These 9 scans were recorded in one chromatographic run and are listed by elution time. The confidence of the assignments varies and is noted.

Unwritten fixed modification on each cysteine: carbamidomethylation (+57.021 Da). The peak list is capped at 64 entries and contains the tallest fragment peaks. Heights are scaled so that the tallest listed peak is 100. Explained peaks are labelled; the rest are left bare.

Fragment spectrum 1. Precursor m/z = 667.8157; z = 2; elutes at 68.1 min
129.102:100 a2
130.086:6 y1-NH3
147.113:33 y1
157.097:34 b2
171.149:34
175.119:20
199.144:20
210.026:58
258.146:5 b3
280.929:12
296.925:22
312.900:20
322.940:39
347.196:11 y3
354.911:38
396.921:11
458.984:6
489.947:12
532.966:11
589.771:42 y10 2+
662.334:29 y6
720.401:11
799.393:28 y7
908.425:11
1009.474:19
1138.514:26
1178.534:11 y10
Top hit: GVTDYHSLDAEK
ID confidence: almost certain, 99%
Modified residues: none
Precursor neutral mass: 1333.617 Da
Residues the ladder does not order: G1-V2, D4-Y5, S7-D9, A10-E11

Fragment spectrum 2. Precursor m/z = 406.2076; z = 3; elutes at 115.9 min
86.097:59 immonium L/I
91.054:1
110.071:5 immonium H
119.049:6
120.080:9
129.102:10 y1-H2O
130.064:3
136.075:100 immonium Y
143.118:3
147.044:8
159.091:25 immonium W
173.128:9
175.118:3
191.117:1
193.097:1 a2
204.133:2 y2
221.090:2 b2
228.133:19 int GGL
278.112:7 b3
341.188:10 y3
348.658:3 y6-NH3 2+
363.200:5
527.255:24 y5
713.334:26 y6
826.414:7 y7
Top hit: YGGLLWGEHGK
ID confidence: almost certain, 99%
Modified residues: none
Precursor neutral mass: 1215.601 Da
Residues the ladder does not order: Y1-G2, G7-E8, G10-K11

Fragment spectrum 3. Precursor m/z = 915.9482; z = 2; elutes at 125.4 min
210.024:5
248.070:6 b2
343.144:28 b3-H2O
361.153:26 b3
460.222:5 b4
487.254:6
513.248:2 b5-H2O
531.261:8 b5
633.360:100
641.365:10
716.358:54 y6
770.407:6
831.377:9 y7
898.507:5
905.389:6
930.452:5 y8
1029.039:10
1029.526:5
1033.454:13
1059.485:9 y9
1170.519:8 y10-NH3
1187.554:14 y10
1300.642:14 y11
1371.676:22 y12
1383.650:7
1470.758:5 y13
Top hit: CSIVAIQEVDPQETNK
ID confidence: almost certain, 99%
Modified residues: only the fixed ones
Precursor neutral mass: 1829.882 Da
Residues the ladder does not order: C1-S2, P11-K16

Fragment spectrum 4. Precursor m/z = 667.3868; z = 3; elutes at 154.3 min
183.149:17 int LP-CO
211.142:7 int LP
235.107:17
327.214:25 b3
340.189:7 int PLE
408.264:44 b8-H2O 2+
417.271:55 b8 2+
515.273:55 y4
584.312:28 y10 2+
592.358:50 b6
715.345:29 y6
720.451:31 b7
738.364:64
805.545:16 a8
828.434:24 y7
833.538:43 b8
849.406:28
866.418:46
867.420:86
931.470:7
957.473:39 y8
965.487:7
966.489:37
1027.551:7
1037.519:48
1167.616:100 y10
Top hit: RAVPPAKLPLELAEPGWR
ID confidence: highly likely, 90%
Modified residues: none
Precursor neutral mass: 1999.139 Da
Residues the ladder does not order: R1-V3, P4-A6, P9-L10, A13-E14, P15-R18

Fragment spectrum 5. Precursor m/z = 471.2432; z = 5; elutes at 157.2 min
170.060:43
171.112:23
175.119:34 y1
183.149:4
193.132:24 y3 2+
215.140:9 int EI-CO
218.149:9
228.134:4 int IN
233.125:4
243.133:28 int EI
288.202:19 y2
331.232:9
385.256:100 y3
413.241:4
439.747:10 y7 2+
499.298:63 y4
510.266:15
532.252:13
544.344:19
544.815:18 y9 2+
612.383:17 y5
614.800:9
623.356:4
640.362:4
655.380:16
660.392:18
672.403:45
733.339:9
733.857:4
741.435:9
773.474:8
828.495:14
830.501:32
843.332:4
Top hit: WWDRESEFKPLHEINPLR
ID confidence: highly likely, 90%
Modified residues: none
Precursor neutral mass: 2351.180 Da
Residues the ladder does not order: W1-K9, P10-L11, H12-E13

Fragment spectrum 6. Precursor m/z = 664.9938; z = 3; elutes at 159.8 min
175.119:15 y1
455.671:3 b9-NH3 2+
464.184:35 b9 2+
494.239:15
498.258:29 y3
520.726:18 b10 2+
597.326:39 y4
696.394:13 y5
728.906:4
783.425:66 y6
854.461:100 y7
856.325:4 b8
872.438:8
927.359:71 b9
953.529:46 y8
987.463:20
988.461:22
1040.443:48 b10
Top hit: GMDHGETQALVASVVWHR
ID confidence: almost certain, 99%
Modified residues: none
Precursor neutral mass: 1991.960 Da
Residues the ladder does not order: G1-Q8, W16-H17

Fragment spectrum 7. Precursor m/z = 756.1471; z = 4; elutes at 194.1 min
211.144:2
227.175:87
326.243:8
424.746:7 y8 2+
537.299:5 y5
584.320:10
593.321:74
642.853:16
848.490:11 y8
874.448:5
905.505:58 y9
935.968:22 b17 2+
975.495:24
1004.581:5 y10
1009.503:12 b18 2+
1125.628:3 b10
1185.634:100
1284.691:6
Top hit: LELDGRDVKVPGYEQGNFVGPTLFSGVK
ID confidence: about even, 60%
Precursor neutral mass: 3020.559 Da

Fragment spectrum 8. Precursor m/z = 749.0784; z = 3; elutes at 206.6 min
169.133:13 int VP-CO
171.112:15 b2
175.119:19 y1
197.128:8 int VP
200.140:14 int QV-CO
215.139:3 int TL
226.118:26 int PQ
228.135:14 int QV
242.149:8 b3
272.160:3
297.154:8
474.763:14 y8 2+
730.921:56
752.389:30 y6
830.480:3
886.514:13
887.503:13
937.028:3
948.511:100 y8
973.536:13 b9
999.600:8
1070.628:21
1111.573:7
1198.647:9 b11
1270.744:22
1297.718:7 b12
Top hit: GLAFEVKVEPQVPVTLFTDR
ID confidence: highly likely, 90%
Modified residues: none
Precursor neutral mass: 2244.213 Da
Residues the ladder does not order: G1-L2, F4-E9, P10-Q11, P13-V14, T15-D19

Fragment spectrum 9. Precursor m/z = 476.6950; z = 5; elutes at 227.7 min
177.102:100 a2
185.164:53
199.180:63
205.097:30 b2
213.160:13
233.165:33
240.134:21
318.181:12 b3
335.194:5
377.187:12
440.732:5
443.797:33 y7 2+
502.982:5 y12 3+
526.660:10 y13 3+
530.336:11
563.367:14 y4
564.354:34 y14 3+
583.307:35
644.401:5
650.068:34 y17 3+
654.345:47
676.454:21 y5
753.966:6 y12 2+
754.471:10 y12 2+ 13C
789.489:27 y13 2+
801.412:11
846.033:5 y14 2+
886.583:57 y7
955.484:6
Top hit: GFLIGSIIAHQLNKPLILFRK as its M+1 isotope
ID confidence: highly likely, 90%
Modified residues: none
Precursor neutral mass: 2378.439 Da (M+1 peak)
Residues the ladder does not order: G1-F2, G5-I7, H10-K14, P15-L16, L18-K21

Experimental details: Taxon: Pseudomonas putida KT2440. The study asks how loss of the tRNA pseudouridine synthases TruA or RluA changes the proteome of Pseudomonas putida, in relation to an elevated mutation frequency. Wild-type, truA deletion and rluA deletion strains were grown in three independent cultures each to mid-log phase and compared by label-free whole-cell proteomics. Recorded for this sample: strain: PaW85 (KT2440 isogenic); material: whole cells; genotype: rluA deletion; medium: M9 glucose + casamino acids; time: mid-log phase. Proteins were proteolysed with trypsin. MS used: LTQ Orbitrap XL.